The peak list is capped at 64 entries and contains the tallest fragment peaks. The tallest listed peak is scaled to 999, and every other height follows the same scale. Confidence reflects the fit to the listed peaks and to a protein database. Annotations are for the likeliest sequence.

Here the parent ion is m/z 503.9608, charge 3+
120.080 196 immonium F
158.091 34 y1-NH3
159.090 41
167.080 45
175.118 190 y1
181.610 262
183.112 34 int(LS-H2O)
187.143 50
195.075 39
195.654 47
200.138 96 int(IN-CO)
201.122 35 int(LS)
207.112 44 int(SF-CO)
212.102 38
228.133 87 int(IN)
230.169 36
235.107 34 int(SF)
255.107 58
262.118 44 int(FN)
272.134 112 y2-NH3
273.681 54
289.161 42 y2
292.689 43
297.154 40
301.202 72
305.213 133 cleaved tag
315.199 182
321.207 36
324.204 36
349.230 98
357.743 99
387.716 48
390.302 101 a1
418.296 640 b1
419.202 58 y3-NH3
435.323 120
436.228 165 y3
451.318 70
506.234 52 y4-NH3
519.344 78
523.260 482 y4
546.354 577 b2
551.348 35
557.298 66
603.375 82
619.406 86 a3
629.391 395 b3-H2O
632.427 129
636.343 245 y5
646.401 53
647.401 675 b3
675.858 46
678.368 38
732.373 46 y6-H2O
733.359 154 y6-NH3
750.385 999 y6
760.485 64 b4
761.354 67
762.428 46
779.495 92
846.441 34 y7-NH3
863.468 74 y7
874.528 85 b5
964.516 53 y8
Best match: [+304.2071]-LQTINLSFNR
Estimated confidence: 99%
Elemental formula: C61[13C]7H113N17[15N]2O19
Mass error: -2.0 ppm
Organism: Homo sapiens
Observed mass: 1508.861 Da

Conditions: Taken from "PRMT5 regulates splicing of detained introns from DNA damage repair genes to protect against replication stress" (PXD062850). In terms of species, the sample is from Homo sapiens. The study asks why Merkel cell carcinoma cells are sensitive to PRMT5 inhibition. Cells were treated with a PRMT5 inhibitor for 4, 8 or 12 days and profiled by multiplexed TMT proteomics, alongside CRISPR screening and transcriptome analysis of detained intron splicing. Recorded for this sample: material: Merkel cell carcinoma cells. The sample was digested using trypsin. Fragmentation was carried out by HCD, with Orbitrap Eclipse as the instrument.